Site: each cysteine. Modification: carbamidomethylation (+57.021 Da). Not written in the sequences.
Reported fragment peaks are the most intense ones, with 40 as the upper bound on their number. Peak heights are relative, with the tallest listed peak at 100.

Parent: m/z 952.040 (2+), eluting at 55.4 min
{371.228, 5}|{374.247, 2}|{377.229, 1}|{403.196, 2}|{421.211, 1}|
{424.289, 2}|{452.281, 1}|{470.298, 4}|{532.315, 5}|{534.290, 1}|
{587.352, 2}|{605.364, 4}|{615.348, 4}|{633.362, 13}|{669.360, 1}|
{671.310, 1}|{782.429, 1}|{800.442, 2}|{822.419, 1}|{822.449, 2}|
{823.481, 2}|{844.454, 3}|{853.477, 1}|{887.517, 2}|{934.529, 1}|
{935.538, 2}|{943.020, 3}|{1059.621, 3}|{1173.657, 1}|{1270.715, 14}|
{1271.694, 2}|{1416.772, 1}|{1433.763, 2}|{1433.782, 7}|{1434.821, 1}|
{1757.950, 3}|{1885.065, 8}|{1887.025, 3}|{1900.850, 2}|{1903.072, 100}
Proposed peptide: EKLVYPNPFTNILNIK (high, 99%)
Theoretical neutral mass: 1902.0615 Da
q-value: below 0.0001
Taxon: Chryseobacterium nematophagum
Precursor neutral mass: 1902.065 Da
Stretches of unproven order: P8-I12, L13-N14, I15-K16
Fragment annotation:
{371.228, 5} [b3]|{374.247, 2} [n/a]|{377.229, 1} [n/a]|{403.196, 2} [n/a]|{421.211, 1} [n/a]|
{424.289, 2} [n/a]|{452.281, 1} [b4-H2O]|{470.298, 4} [b4]|{532.315, 5} [n/a]|{534.290, 1} [n/a]|
{587.352, 2} [n/a]|{605.364, 4} [a5]|{615.348, 4} [b5-H2O]|{633.362, 13} [b5]|{669.360, 1} [n/a]|
{671.310, 1} [n/a]|{782.429, 1} [n/a]|{800.442, 2} [n/a]|{822.419, 1} [n/a]|{822.449, 2} [b14++]|
{823.481, 2} [y14++]|{844.454, 3} [b7]|{853.477, 1} [n/a]|{887.517, 2} [y15++]|{934.529, 1} [n/a]|
{935.538, 2} [n/a]|{943.020, 3} [precursor-H2O++]|{1059.621, 3} [y9]|{1173.657, 1} [y10]|{1270.715, 14} [y11]|
{1271.694, 2} [n/a]|{1416.772, 1} [b12]|{1433.763, 2} [n/a]|{1433.782, 7} [y12]|{1434.821, 1} [n/a]|
{1757.950, 3} [n/a]|{1885.065, 8} [n/a]|{1887.025, 3} [n/a]|{1900.850, 2} [n/a]|{1903.072, 100} [precursor]

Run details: Source organism: Chryseobacterium nematophagum. The study asks how Rhs toxin complexes (RtnA, RtnB, RtnC) of Chryseobacterium nematophagum are secreted and whether secretion depends on the type IX secretion system. Culture supernatant proteins (secretomes) from wild type and a T9SS mutant were compared by label-free proteomics, three replicates each. Experimental condition: material: culture supernatant (secreted proteins); genotype: wild type; time: overnight culture; extract: TCA precipitation. Protein digestion was performed with trypsin. Note that the instrument was timsTOF HT.